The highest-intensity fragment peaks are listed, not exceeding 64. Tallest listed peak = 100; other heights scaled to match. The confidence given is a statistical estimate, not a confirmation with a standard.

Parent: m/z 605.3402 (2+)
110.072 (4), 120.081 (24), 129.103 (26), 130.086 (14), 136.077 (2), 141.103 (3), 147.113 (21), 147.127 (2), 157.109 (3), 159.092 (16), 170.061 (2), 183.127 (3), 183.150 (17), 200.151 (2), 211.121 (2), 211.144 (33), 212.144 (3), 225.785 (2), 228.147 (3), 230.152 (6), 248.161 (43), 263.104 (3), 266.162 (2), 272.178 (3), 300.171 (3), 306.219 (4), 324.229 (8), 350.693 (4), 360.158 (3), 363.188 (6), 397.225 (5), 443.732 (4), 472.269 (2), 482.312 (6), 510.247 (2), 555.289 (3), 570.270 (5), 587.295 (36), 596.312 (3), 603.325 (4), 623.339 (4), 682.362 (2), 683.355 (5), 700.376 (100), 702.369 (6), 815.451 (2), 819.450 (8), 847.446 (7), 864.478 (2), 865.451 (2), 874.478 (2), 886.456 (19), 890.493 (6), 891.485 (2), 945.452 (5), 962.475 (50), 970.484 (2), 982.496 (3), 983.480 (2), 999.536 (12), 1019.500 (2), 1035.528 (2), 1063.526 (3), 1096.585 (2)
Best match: LPLWPSAQAAR (prob. 0.99)
Modified residues: none
Explained intensity: 42%
Bond coverage: 5 of 10
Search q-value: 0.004
Neutral mass: 1208.666 Da
Order not shown by the fragments: S6-R11
Assignments: y6 (603.325), y7 (700.376), y7++ (350.693), y8 (886.456), y8++ (443.732), y9 (999.536), y10 (1096.585), b2 (211.144), b3 (324.229), y1-H2O (157.109), y2-H2O (228.147), y3-NH3 (300.171), y7-H2O (682.362), y7-NH3 (683.355), b3-H2O (306.219), a2 (183.150), internal PLW (397.225), imm. W (159.092)

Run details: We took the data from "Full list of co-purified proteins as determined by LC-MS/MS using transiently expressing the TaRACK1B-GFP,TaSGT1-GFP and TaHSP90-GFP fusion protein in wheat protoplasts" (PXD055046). Derived from Triticum aestivum. Recorded for this sample: material: protoplasts; genotype: transient expression of TaSGT1-GFP; treatment: bait TaSGT1-GFP; time: 16 h after transfection; extract: immunoprecipitation eluate. The peptides result from digestion with trypsin. The fragments were produced by HCD.